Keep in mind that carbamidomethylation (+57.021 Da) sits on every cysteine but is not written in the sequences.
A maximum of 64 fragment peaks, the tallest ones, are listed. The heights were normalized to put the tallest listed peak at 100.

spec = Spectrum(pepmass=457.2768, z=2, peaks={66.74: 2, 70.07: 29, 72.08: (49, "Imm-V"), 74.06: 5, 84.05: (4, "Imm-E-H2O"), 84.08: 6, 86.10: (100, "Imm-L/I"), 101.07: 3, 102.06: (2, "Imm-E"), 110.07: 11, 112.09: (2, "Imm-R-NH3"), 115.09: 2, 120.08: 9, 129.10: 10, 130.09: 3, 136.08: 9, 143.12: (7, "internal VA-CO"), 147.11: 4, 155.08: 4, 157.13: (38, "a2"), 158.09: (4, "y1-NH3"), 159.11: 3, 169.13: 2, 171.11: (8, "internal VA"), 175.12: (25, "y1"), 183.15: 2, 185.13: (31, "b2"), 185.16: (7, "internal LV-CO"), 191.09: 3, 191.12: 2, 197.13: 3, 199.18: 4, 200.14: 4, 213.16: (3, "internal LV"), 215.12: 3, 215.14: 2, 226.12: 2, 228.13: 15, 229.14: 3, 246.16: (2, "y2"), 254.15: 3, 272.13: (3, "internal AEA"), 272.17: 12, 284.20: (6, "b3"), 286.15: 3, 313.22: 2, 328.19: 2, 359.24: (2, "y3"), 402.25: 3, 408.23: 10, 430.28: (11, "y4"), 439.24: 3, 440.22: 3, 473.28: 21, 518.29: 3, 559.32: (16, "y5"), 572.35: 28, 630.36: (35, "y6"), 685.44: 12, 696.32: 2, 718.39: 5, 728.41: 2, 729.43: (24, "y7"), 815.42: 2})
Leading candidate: ALVAEAIAR 0.99
Matched intensity: 60% | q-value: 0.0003

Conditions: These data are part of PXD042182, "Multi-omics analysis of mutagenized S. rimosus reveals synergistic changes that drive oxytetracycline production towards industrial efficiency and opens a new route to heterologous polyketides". The biological material was derived from Streptomyces rimosus subsp. rimosus. Experimental condition: material: cells. Cleavage enzyme: trypsin. Note that the instrument was Q Exactive HF. Fragment m/z values are singly charged equivalents where a charge could be assigned, and as recorded otherwise.